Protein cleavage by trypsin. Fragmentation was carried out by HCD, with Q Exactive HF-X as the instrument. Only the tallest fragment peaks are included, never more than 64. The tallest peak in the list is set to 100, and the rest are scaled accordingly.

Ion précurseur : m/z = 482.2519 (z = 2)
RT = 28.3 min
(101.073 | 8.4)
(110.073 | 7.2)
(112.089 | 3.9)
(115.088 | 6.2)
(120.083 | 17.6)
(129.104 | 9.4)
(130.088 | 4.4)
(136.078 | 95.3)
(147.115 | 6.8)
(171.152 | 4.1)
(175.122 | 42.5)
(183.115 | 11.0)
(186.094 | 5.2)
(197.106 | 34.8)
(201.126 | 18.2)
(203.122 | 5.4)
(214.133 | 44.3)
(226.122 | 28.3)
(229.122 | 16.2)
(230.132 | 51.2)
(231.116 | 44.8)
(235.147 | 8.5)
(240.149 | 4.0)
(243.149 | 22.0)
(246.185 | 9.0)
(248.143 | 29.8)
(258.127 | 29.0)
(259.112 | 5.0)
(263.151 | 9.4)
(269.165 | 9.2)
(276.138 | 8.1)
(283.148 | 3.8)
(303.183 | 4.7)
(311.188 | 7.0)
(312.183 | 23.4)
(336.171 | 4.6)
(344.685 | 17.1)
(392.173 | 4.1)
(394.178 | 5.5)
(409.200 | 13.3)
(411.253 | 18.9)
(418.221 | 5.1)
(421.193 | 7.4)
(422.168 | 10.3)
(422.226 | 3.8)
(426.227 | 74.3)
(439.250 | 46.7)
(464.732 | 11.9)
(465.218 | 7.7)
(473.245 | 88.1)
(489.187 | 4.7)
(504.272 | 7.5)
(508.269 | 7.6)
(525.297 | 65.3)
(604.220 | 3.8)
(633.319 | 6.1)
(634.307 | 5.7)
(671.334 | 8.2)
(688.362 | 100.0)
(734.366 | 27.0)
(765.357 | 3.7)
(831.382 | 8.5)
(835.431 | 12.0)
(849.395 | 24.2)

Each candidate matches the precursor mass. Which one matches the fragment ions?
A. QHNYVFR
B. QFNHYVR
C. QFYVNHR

(C)
Tally of matched b and y ions: 3 for A, 6 for B and 10 for C.

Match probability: 99%
Ion assignments:
y1	175.122
y2	312.183
y3	426.227
y4	525.297
y4++	263.151
y5	688.362
y5++	344.685
y6	835.431
y6++	418.221
b2	276.138
y3-NH3	409.200
y4-NH3	508.269
y5-NH3	671.334
y5-NH3++	336.171
b2-H2O	258.127
b2-NH3	259.112
b3-H2O	421.193
b5-H2O	634.307
a1	101.073
a2	248.143
precursor-H2O++	473.245
imm(H)	110.073
imm(R-NH3)	112.089
imm(F)	120.083
imm(Y)	136.078